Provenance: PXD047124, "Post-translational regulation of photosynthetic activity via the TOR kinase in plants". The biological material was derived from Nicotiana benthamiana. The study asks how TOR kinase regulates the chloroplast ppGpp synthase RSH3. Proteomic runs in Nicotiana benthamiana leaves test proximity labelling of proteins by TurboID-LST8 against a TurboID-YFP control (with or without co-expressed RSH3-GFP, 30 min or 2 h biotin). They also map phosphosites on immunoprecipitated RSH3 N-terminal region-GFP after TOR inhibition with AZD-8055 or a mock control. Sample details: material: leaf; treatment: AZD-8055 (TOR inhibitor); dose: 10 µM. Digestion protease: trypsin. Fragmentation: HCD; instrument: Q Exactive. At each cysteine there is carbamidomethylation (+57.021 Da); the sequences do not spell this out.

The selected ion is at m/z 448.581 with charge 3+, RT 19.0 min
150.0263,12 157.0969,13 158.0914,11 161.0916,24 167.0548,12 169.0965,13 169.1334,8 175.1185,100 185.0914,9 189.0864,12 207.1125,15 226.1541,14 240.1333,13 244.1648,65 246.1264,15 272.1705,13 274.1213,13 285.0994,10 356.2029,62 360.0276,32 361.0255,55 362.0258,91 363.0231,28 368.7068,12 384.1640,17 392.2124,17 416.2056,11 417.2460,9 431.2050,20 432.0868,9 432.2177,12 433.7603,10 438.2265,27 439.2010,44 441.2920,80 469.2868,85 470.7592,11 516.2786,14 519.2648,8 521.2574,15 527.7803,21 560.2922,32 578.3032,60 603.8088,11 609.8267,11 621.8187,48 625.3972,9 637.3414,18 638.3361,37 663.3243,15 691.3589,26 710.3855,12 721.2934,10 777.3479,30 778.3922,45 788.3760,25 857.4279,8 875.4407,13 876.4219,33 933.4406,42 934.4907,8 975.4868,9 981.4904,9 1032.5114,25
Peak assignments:
| m/z | ion |
|---|---|
| 356.2029 | b4 |
| 392.2124 | y4 |
| 438.2265 | y9^2 |
| 441.2920 | a5 |
| 469.2868 | b5 |
| 521.2574 | y5 |
| 691.3589 | y7 |
| 710.3855 | b8 |
| 778.3922 | y8 |
| 857.4279 | y9-H2O |
| 875.4407 | y9 |
Proposed peptides:
- RAAGIPSGLESGTK	almost certain, 99%
Mods: none | Formula: C56H98N18O20 | Calculated mass: 1342.7205 Da | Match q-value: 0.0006 | From protein: ALY protein (aly, Q1MSG9) | Observed mass: 1342.721 Da | Order not fixed by the main ion series: R1-G4, S11-K14